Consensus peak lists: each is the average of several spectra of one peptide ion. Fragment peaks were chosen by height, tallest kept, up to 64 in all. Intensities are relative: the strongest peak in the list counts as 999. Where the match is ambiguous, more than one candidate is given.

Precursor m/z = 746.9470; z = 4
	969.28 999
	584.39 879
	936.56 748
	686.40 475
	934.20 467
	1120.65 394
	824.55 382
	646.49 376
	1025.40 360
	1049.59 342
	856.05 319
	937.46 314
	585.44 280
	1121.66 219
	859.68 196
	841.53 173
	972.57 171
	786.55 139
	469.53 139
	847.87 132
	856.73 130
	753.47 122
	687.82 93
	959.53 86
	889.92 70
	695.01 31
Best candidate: (+229.16)-ALVAPAALIAHNAGVEGEVIVDK(+229.16)IR, fairly high
Elemental formula: C129[13C]8H232N34[15N]2O37
Explained intensity: 58%
Bond coverage: 7 of 24
Stretches of unproven order: A1-A4, P5-L8, H11-N12, A13-V19, V21-R25
Marked peaks:
584.39  b4
936.56  b8
686.40  b12^2
1120.65  b10
1025.40  y17^2
1049.59  b9
937.46  b8 13C
585.44  b4 13C
1121.66  b10 13C
859.68  y5
841.53  y5-18
972.57  y6
959.53  y16-18^2

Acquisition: The sample is from Zea mays. These are CID spectra. Low-resolution MS/MS; allow 0.5 m/z on fragment masses.